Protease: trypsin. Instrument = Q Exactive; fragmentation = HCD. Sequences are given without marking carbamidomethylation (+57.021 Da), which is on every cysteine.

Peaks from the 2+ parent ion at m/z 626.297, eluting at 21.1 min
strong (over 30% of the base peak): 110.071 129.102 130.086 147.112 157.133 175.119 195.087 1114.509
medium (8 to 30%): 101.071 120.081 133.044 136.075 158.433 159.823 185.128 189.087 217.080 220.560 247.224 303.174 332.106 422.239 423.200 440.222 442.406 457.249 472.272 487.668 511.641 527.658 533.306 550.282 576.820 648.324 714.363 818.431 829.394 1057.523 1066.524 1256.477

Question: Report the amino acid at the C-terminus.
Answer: R, arginine.

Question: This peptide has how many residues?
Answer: Residues: 11.

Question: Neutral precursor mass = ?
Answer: It comes to 1250.579 Da, via (m/z − 1.00728) × 2.

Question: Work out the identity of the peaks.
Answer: 110.071 -> Imm-H, 1114.509 -> y10, 195.087 -> b2, 175.119 -> y1, 714.363 -> y6, 457.249 -> y4, 423.200 -> b4, 829.394 -> y7, 440.222 -> y4-NH3, 303.174 -> y2, 101.071 -> Imm-Q, 1057.523 -> y9

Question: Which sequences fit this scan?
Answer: HGEVDAWPGQR
Confidence in the match: 99%